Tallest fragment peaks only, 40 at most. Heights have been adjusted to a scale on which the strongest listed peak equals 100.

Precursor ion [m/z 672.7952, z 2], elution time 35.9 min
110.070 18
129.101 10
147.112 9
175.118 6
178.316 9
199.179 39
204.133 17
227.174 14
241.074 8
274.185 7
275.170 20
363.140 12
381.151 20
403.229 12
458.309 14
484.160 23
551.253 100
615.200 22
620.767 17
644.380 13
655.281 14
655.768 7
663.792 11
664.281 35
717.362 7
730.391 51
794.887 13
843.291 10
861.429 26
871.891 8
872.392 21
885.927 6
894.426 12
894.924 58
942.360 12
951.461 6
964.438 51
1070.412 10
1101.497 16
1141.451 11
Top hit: NEHCMPMVQAGK, probability 99%
PTMs: none
Molecular formula: C54H89N17O17S3
Mass error: -1.9 ppm
Share of listed intensity explained: 65%
Bond coverage: 9 of 11
Taxon: Rhodotorula toruloides
Measured neutral mass: 1343.576 Da
Order taken from the database: N1-E2, P6-M7
Assignments:
110.070 18 Imm-H
129.101 10 y1-H2O
147.112 9 y1
175.118 6 n/a
178.316 9 n/a
199.179 39 n/a
204.133 17 y2
227.174 14 n/a
241.074 8 internal HC
274.185 7 n/a
275.170 20 y3
363.140 12 b3-H2O
381.151 20 b3
403.229 12 y4
458.309 14 n/a
484.160 23 b4
551.253 100 y10^2+
615.200 22 b5
620.767 17 n/a
644.380 13 n/a
655.281 14 n/a
655.768 7 n/a
663.792 11 p-H2O^2+
664.281 35 p-NH3^2+
717.362 7 n/a
730.391 51 y7
794.887 13 n/a
843.291 10 b7
861.429 26 y8
871.891 8 n/a
872.392 21 n/a
885.927 6 n/a
894.426 12 n/a
894.924 58 n/a
942.360 12 b8
951.461 6 n/a
964.438 51 y9
1070.412 10 b9
1101.497 16 y10
1141.451 11 b10

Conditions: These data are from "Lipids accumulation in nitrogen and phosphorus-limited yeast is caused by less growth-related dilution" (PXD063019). Organisms in this study: Yarrowia lipolytica and Rhodotorula toruloides. Experimental condition: strain: IFO0880; material: cells; method: label-free data-dependent acquisition, Orbitrap Fusion Lumos. The digesting enzyme was trypsin. Fragmentation | HCD.